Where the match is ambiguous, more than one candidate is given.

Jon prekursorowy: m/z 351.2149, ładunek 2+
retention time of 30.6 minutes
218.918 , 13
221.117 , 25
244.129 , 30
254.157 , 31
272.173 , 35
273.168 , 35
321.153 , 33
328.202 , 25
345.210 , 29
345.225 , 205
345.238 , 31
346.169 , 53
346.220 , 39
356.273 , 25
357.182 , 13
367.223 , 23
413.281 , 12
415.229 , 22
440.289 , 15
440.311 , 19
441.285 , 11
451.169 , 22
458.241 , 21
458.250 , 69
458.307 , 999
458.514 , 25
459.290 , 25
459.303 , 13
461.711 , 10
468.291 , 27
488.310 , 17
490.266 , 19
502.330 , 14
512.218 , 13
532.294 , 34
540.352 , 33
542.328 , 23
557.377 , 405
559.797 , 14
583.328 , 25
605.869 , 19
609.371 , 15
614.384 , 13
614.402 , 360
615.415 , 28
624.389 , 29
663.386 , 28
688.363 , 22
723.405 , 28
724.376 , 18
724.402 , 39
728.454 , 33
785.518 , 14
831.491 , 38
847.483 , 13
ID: SGVLGIR, very likely
Elemental formula: C30H56N10O9
Cleavages seen: 4 of 6
From protein: Small ribosomal subunit protein uS3 (rps3, A0ABY6HWR7)
Order taken from the database: G5-R7
Matched peaks: y3 = 345.225, y4 = 458.307, y5 = 557.377, y6 = 614.402, b3 = 244.129, y3-NH3 = 328.202, y4-NH3 = 441.285, y5-NH3 = 540.352

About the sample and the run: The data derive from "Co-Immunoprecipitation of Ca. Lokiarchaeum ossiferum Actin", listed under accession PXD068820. Origin (species): Candidatus Lokiarchaeum ossiferum. Sample conditions: material: formaldehyde-crosslinked cell lysate; treatment: anti-Lokiactin antibody pull-down; extract: immunoprecipitation, on-bead digest. Digestion: trypsin. Measured on timsTOF HT.